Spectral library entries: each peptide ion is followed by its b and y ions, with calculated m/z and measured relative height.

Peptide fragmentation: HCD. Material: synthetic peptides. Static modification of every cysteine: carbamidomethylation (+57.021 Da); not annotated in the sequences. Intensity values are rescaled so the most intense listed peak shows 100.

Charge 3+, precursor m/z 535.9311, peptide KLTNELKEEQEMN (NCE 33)
[133.061] 100 y1+
[699.404] 19 b6+
[264.101] 11 y2+
[586.320] 11 b5+
[671.846] 10 b11++
[242.186] 8 b2+
[607.325] 8 b10++
[543.295] 7 b9++
[343.234] 4 b3+
[457.277] 3 b4+
[737.366] 3 b12++
[478.774] 2 b8++
[956.541] 2 b8+
[1085.584] 2 b9+

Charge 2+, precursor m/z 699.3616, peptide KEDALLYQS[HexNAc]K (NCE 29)
[670.377] 100 b6+
[833.440] 100 b7+
[961.499] 98 b8+
[557.293] 55 b5+
[373.172] 52 b3+
[147.113] 29 y1+
[258.145] 22 b2+
[444.209] 19 b4+
[437.224] 5 y2+
[841.430] 5 y5+
[1269.621] 5 y9+

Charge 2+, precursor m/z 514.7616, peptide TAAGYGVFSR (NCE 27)
[856.431] 100 y8+
[173.092] 71 b2+
[785.394] 60 y7+
[565.309] 57 y5+
[728.373] 21 y6+
[244.129] 16 b3+
[409.219] 16 y3+
[301.151] 8 b4+
[364.690] 8 y6++
[428.719] 8 y8++
[508.288] 7 y4+
[464.214] 5 b5+
[927.468] 5 y9+
[262.151] 4 y2+
[175.119] 2 y1+

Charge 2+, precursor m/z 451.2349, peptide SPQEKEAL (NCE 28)
[407.719] 100 y7++
[132.102] 25 y1+
[717.378] 20 y6+
[185.092] 16 b2+
[699.331] 16 b6+
[770.368] 16 b7+
[589.319] 14 y5+
[203.139] 10 y2+
[385.688] 8 b7++
[460.277] 8 y4+
[359.193] 5 y6++
[570.288] 5 b5+
[313.151] 3 b3+
[442.193] 3 b4+
[814.430] 3 y7+